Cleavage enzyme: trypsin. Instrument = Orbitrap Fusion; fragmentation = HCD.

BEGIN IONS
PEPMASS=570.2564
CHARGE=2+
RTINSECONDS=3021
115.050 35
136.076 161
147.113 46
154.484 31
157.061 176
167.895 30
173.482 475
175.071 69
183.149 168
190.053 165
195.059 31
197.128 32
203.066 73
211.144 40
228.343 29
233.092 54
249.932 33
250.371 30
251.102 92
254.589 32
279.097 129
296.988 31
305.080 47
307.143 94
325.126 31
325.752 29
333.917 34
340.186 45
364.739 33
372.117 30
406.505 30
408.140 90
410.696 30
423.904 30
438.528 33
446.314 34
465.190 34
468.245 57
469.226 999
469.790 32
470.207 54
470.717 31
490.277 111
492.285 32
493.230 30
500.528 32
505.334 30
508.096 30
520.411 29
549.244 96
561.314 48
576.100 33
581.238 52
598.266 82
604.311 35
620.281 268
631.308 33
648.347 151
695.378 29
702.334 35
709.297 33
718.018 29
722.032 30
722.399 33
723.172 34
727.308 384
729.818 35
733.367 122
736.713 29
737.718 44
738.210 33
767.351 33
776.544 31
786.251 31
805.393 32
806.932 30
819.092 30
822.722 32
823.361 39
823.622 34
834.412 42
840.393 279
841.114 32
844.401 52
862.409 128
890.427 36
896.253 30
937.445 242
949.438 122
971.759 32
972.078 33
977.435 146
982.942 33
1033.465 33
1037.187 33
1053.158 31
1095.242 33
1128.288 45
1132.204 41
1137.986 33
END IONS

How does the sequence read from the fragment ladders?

A precursor at m/z 570.2564 with charge 2+ means a neutral mass of 1138.498 Da.

y-ion ladder, read starting at the C-terminus, from H2O plus a proton (19.018):
y1 147.113: +128.095 = K
y2 307.143: +160.030 = C(+57.02)
y3 470.207: +163.064 = Y
y4 598.266: +128.059 = Q
y5 727.308: +129.042 = E
y6 840.393: +113.085 = L/I
y7 937.445: +97.052 = P
What remains between the final y ion and the whole peptide (MH+)? 202.06 = a gap that may be A + M, or D + S (this step gives no order)

Result: (202.06 Da)PLEQYC(cam)K, incomplete where a mass is shown. L = Leu or Ile.

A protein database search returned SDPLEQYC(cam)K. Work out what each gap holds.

SD weighs 202.059, for the gap of 202.06.
Calculated mass 1138.496 Da; observed 1138.498 Da.

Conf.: confident
Ion assignments:
y1: 147.113
y2: 307.143
y3: 470.207
y4: 598.266
y5: 727.308
y6: 840.393
y7: 937.445
y7^2+: 469.226
b2: 203.066
y4-NH3: 581.238
y5-H2O: 709.297
y6-NH3: 823.361
a2: 175.071
int PLE: 340.186
int PLEQ: 468.245
int PLEQY: 631.308
Y immonium: 136.076
Likely co-fragmented peptide: YDEIANEMR (2+, m/z 570.75): b2 279.097, b3 408.140, y4 549.244, y5 620.281, y6 733.367, y7 862.409, y8 977.435